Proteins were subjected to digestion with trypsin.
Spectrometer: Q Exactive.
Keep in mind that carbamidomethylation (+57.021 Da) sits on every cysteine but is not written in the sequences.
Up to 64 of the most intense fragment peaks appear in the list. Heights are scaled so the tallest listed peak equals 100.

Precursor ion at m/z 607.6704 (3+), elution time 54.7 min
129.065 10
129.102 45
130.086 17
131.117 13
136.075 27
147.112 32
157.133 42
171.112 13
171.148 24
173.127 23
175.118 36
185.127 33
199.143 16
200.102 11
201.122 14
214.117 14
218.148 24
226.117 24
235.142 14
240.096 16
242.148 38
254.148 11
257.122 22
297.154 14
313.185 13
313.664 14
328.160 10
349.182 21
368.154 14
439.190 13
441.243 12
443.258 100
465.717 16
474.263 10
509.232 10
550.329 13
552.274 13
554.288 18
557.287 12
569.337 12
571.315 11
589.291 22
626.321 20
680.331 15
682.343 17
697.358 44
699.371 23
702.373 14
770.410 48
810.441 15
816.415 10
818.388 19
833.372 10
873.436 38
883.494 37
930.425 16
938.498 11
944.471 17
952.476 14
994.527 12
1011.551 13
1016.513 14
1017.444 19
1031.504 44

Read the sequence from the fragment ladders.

The neutral mass is 1819.989 Da for the 3+ precursor at m/z 607.6704.

Take water plus a proton (19.018) as the start and read the y series from the C-terminus:
y1 147.112: +128.094 = K
y2 218.148: +71.036 = A
y4 443.258: +225.110 = a gap that fits P + Q (order open)
y5 571.315: +128.057 = Q
y6 699.371: +128.056 = Q
y7 770.410: +71.039 = A
y8 883.494: +113.084 = L/I
y9 1011.551: +128.057 = Q
From the final y ion to the full peptide (MH+): 809.45 = residues not identified by this step

Take a proton (1.007) as the start and read the b series from the N-terminus:
b2 242.148: +241.141 = a gap that fits L/I + Q (order open)
b ion 626.321: +384.173 = residues not identified by this step
b ion 697.358: +71.037 = A
b ion 810.441: +113.083 = L/I
b ion 938.498: +128.057 = Q

Sequence with mass gaps: [241.141 Da][384.173 Da]ALQLAQQ[225.110 Da]AK. I and L are not distinguished.

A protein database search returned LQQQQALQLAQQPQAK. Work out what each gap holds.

LQ weighs 241.143, for the gap of 241.141.
QQQ weighs 384.176, for the gap of 384.173.
PQ weighs 225.111, for the gap of 225.110.
The peptide's calculated mass is 1819.990 Da.

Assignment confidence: high
What each peak is: 147.112 y1; 218.148 y2; 443.258 y4; 571.315 y5; 699.371 y6; 770.410 y7; 883.494 y8; 1011.551 y9; 242.148 b2; 626.321 b5; 697.358 b6; 810.441 b7; 938.498 b8; 129.102 y1-H2O; 130.086 y1-NH3; 201.122 y2-NH3; 554.288 y5-NH3; 682.343 y6-NH3; 994.527 y9-NH3; 680.331 b6-NH3; 297.154 internal PQA; 313.185 internal QAL; 328.160 internal QQA; 441.243 internal QQAL